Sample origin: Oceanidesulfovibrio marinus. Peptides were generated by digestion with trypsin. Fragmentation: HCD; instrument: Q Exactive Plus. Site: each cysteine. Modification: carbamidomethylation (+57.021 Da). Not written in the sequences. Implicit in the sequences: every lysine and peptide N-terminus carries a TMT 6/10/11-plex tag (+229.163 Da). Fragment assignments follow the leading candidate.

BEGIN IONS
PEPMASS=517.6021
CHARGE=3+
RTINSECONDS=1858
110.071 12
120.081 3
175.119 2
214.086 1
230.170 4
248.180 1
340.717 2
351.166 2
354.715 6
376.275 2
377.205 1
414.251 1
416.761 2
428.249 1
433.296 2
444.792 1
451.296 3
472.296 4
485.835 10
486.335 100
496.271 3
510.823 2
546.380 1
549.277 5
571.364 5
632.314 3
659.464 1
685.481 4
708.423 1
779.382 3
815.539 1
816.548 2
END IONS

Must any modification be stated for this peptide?
Yes - oxidation on M6.

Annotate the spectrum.
110.071 imm. H
120.081 imm. F
175.119 y1+
230.170 intact tag
354.715 b4++
428.249 b5++
472.296 b2+
496.271 precursor-CH4SO+++
549.277 y4+
571.364 b3+
632.314 y5-CH4SO+
708.423 b4+
779.382 y6-CH4SO+

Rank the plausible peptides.
LEVHFM[Oxidation]PNYR
Confidence in the match: highly likely
Also possible: none close